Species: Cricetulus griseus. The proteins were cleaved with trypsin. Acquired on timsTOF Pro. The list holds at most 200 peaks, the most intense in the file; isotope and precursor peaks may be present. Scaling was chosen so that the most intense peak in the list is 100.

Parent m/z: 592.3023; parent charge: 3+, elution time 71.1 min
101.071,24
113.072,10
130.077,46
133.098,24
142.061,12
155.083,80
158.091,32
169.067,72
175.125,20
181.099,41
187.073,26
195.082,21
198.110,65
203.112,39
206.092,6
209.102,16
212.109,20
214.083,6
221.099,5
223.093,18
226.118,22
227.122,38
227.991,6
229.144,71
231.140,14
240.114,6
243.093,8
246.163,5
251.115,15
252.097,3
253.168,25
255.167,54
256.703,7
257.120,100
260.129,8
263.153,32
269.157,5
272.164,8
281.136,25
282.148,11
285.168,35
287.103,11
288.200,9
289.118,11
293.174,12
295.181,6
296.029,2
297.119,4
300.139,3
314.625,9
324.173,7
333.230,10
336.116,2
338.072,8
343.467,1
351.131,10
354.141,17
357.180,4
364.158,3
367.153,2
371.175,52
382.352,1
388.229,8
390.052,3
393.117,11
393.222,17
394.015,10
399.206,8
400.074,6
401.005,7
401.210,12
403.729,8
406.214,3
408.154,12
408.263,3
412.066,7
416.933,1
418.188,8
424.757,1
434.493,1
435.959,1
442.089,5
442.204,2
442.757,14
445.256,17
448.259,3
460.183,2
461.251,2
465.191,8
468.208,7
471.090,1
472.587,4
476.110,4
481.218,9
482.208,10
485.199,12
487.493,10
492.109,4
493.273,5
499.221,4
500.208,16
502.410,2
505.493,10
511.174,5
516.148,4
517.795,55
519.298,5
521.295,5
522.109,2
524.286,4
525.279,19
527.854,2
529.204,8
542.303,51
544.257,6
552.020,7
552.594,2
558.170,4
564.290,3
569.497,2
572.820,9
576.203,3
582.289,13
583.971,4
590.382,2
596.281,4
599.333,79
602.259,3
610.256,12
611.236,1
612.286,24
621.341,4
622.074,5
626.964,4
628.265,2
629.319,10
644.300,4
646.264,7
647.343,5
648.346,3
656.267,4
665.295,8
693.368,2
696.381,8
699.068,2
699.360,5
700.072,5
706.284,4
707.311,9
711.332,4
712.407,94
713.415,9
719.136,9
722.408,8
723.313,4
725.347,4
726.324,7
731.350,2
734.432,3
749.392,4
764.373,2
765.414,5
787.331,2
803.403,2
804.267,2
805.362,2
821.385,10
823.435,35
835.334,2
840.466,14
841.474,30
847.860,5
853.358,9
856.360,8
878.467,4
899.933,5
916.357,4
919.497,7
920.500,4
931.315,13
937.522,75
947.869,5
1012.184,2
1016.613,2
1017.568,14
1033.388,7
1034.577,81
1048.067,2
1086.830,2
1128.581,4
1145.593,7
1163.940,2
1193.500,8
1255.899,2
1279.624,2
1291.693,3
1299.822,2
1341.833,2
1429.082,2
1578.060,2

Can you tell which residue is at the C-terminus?
R, that is, arginine.

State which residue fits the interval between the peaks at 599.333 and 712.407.
Peak-to-peak difference 113.074; matches leucine or isoleucine (L/I), residue mass 113.084.

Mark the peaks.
[(388.229, "y(4)"), (445.256, "y(5)"), (542.303, "y(6)"), (599.333, "y(7)"), (712.407, "y(8)"), (840.466, "y(9)"), (937.522, "y(10)"), (1034.577, "y(11)"), (517.795, "y(11)²⁺"), (243.093, "b(2)"), (485.199, "b(5)"), (158.091, "y(1)-NH3"), (525.279, "y(6)-NH3"), (582.289, "y(7)-NH3"), (823.435, "y(9)-NH3"), (1145.593, "y(12)-NH3"), (723.313, "b(7)-H2O"), (226.118, "int PGA"), (442.204, "int GQQQ"), (493.273, "int PPQLG"), (101.071, "Q immonium"), (713.415, "y(8) M+1")]

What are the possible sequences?
[Acetyl]-AEGGQQQPPQLGPGAAAR
Confidence: secure, 99%
Lower-ranked matches: none

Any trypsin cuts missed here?
No.

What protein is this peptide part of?
RNA binding protein fox-1 homolog 2 (Rbfox2, A0A9J7K3Z0), residues 2 to 19.

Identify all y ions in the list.
y4, y5, y6, y7, y8, y9, y10 and y11.

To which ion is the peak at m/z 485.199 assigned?
At m/z 485.199: b(5), corresponding to the first 5 residues (AEGGQ), charge 1+.